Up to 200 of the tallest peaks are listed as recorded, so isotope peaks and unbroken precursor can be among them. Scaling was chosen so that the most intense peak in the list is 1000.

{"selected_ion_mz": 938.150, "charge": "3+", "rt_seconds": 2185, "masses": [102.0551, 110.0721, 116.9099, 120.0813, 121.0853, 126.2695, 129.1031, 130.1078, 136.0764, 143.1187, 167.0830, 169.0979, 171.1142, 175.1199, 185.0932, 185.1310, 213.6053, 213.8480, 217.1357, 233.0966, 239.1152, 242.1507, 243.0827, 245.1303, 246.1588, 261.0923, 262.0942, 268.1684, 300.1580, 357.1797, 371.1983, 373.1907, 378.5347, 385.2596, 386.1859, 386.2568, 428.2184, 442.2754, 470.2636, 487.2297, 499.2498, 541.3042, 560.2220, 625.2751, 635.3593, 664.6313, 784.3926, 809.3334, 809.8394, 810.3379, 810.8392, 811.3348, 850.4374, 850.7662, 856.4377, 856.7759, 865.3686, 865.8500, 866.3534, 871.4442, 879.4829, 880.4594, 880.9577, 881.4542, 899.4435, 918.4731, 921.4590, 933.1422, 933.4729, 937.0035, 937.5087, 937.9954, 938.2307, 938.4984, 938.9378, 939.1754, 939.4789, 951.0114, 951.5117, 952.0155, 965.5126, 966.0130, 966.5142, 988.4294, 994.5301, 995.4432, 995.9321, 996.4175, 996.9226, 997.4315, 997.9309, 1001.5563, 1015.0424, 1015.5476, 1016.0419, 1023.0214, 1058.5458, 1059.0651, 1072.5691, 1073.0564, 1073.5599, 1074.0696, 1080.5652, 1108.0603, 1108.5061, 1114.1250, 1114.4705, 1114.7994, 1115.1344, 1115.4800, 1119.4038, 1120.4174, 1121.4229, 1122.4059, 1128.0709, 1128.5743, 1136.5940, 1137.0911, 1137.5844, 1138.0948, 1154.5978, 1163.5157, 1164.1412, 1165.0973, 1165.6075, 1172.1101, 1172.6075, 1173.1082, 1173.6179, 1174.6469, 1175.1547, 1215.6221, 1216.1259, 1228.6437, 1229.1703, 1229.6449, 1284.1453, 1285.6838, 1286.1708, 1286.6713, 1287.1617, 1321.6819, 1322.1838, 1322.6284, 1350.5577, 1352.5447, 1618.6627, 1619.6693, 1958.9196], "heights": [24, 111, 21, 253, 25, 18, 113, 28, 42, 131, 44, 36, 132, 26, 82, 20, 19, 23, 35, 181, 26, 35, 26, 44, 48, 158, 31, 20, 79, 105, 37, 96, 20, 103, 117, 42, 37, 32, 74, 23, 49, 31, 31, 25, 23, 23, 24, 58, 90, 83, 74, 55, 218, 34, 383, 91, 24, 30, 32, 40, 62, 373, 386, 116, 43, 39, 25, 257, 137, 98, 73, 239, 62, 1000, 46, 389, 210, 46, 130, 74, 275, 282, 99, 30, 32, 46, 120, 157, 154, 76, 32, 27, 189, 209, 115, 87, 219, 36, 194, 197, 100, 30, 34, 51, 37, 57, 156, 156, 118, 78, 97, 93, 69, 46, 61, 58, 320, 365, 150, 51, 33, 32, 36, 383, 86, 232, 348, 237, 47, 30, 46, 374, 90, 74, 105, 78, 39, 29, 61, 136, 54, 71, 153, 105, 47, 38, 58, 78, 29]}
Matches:
1. AVADLAQDVGIPSLRDYGITEQDIPR, probability 90%
Elemental formula: C122H198N34O42 | Calculated monoisotopic mass: 2811.4403 Da | Explained intensity: 36% | Bonds covered: 11 of 25 | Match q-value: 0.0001 | Protein match: Alcohol dehydrogenase (DEACI_1273, A0A8S0X475) | Protein's organism: Acididesulfobacillus acetoxydans | Precursor neutral mass: 2811.428 Da | Residues whose order the peaks leave open: A1-V2, G10-I11, P12-D23, I24-P25
Marked peaks:
* 102.0551 = Imm-E
* 136.0764 = Imm-Y
* 143.1187 = a2
* 171.1142 = b2
* 175.1199 = y1
* 242.1507 = b3
* 268.1684 = internal GIP
* 300.1580 = internal ADL
* 357.1797 = b4
* 371.1983 = internal ADLA
* 385.2596 = y3
* 428.2184 = internal DLAQ
* 470.2636 = b5
* 541.3042 = b6
* 784.3926 = b8
* 871.4442 = y15-H2O²⁺
* 880.4594 = y15²⁺
* 880.9577 = y15²⁺ iso1
* 881.4542 = y24³⁺
* 965.5126 = y17²⁺
* 966.0130 = y17²⁺ iso1
* 966.5142 = y17²⁺ iso2
* 1015.0424 = y18²⁺
* 1015.5476 = y18²⁺ iso1
* 1016.0419 = y18²⁺ iso2
* 1072.5691 = y19²⁺
* 1128.0709 = y20-NH3²⁺
* 1128.5743 = y20-NH3²⁺ iso1
* 1136.5940 = y20²⁺
* 1137.0911 = y20²⁺ iso1
* 1137.5844 = y20²⁺ iso2
* 1138.0948 = y20²⁺ iso3
* 1172.1101 = y21²⁺
* 1172.6075 = y21²⁺ iso1
* 1173.1082 = y21²⁺ iso2
* 1173.6179 = y21²⁺ iso3
* 1228.6437 = y22²⁺
* 1286.1708 = y23²⁺
* 1286.6713 = y23²⁺ iso1
* 1287.1617 = y23²⁺ iso2
* 1321.6819 = y24²⁺
* 1322.1838 = y24²⁺ iso1

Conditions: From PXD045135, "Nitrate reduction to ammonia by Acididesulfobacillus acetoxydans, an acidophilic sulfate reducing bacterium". The sample was sourced from Acididesulfobacillus acetoxydans. Sample details: strain: DSM 29876; material: cells; medium: anoxic basal medium with glycerol and yeast extract; time: mid-exponential phase; treatment: sulfate as electron acceptor (20 mM sulfate). The sample was digested using trypsin. These are HCD spectra acquired on Orbitrap Exploris 480.